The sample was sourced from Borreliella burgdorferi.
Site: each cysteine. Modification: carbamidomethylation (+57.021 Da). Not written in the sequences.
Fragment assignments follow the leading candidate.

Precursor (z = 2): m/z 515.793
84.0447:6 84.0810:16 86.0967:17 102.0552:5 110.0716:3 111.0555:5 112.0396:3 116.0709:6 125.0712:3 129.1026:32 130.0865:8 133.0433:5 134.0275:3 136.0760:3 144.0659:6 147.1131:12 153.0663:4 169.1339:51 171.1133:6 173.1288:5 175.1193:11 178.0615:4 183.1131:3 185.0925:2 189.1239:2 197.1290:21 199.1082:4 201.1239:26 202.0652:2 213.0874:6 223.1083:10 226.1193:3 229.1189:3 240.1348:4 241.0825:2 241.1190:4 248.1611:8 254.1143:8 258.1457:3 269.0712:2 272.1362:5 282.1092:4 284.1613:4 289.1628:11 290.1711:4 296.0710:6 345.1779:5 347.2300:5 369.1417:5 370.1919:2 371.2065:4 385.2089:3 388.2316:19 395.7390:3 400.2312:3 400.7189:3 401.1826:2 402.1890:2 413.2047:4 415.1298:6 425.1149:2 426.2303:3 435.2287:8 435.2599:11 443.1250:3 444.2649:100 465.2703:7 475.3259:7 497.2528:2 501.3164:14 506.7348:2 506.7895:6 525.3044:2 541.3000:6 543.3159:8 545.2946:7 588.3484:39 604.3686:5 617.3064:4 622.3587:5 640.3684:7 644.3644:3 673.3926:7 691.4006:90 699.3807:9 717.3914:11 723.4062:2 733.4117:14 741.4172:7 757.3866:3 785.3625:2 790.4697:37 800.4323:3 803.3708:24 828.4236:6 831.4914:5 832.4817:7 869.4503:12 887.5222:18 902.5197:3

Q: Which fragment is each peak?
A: 84.0447 Imm-E-H2O | 84.0810 Imm-K-NH3 | 102.0552 Imm-E | 116.0709 a1 | 129.1026 y1-H2O | 130.0865 y1-NH3 | 144.0659 b1 | 147.1131 y1 | 223.1083 b2-H2O | 241.1190 b2 | 248.1611 y2 | 284.1613 internal PVS | 345.1779 internal SEK | 347.2300 y3 | 395.7390 y7 2+ | 413.2047 internal PVSE | 435.2599 y8-H2O 2+ | 444.2649 y8 2+ | 475.3259 y4 | 506.7895 prec-H2O 2+ | 541.3000 internal PVSEK | 604.3686 y5 | 640.3684 internal PVSEKV | 673.3926 y6-H2O | 691.4006 y6 | 790.4697 y7 | 887.5222 y8

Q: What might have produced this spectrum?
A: [Acetyl]-TPVSEKVTK (high)

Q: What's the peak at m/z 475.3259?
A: Ion: y4. m/z: 475.3259. Corresponds to the last 4 residues (KVTK), charge 1+.

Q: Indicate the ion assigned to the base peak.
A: The ion y8 2+ gives the peak at m/z 444.2649; it corresponds to the last 8 residues (PVSEKVTK), charge 2+.

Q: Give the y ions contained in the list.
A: y1, y2, y3, y4, y5, y6, y7 and y8.